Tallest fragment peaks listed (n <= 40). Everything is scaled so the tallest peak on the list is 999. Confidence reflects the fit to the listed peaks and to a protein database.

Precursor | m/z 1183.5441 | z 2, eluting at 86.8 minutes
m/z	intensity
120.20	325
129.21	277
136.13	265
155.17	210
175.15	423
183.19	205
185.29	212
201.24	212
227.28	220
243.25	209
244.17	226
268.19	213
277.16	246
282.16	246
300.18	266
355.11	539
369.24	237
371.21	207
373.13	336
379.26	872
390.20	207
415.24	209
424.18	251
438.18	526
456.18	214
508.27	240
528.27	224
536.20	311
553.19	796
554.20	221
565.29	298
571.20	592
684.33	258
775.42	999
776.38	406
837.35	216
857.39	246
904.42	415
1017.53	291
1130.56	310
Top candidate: (pyro)-QDQTDIEM(ox)FELLEPIADGFR - 0.99
Molecular formula: C104H156N24O37S | Theoretical neutral mass: 2365.0784 Da | Explained intensity: 55% | Bonds covered: 11 of 19 | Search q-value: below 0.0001 | Protein match: Catalase-peroxidase 1 (katG1, Q7A978) | Order not fixed by the main ion series: Q1-Q3, E7-E10, P14-I15, A16-D17, G18-F19
Labelled peaks:
m/z 120.20: imm F
m/z 175.15: y_1
m/z 355.11: b_3
m/z 379.26: y_3
m/z 438.18: b_4-H2O
m/z 456.18: b_4
m/z 553.19: b_5-H2O
m/z 565.29: y_5
m/z 571.20: b_5
m/z 684.33: b_6
m/z 775.42: y_7
m/z 776.38: y_7 iso1
m/z 904.42: y_8
m/z 1017.53: y_9
m/z 1130.56: y_10

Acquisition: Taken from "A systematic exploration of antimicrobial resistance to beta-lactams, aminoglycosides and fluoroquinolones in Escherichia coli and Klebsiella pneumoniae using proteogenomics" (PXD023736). Material from Escherichia coli was analysed. Recorded for this sample: material: cell pellet; medium: Mueller-Hinton II broth; time: overnight culture. Proteins were digested with trypsin. Spectra were recorded on Orbitrap Fusion Lumos using HCD fragmentation. Fragment tolerance: 0.5 m/z.